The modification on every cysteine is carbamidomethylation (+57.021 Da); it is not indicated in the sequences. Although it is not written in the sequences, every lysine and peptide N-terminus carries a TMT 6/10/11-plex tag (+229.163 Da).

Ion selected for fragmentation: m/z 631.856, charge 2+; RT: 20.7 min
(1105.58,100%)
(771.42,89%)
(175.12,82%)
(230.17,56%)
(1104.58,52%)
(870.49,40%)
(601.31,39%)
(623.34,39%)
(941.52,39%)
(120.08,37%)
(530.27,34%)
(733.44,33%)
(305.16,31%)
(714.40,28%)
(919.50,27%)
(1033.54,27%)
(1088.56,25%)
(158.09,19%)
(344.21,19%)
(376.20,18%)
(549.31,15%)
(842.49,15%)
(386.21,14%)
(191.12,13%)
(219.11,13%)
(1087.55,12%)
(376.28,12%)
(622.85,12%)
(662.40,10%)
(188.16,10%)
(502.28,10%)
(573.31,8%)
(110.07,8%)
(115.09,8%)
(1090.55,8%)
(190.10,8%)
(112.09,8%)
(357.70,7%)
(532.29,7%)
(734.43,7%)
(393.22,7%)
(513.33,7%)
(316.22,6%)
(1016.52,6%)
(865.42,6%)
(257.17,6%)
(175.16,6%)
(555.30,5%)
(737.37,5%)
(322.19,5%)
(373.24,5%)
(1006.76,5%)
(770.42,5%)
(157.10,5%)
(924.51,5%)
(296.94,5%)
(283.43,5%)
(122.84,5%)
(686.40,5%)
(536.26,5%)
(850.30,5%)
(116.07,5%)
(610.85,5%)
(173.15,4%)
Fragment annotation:
  175.12 y(1) +R
  322.19 y(2) +F
  393.22 y(3) +A
  549.31 y(5) +GV
  662.40 y(6) +L
  733.44 y(7) +A
  919.50 y(9) +GE
  344.21 b(1) +N
  530.27 b(3) +GE
  601.31 b(4) +A
  714.40 b(5) +L
  771.42 b(6) +G
  870.49 b(7) +V
  941.52 b(8) +A
  158.09 y(1)-NH3
  305.16 y(2)-NH3
  376.20 y(3)-NH3
  532.29 y(5)-NH3
  924.51 b(8)-NH3
  316.22 a(1)
  373.24 a(2)
  502.28 a(3)
  686.40 a(5)
  842.49 a(7)
  622.85 prec-H2O++
  623.34 prec-NH3++
  157.10 int(GV)
  191.12 int(AF-CO)
  219.11 int(AF)
  112.09 imm R-NH3
  120.08 imm F
  230.17 cleaved tag
ID: NGEALGVAFR [near certain]
Elemental formula: C53[13C]4H92N15[15N]O16
Cleavages seen: 8 of 9
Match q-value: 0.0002
Measured neutral mass: 1261.697 Da

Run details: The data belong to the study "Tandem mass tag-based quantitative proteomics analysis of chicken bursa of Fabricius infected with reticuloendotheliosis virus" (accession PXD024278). Organism: Gallus gallus. Experimental condition: strain: specific-pathogen-free chicken; material: bursa of Fabricius; fraction: 5. Enzyme used for proteolysis: trypsin. Tandem mass spectra were obtained on Q Exactive Plus by means of HCD fragmentation.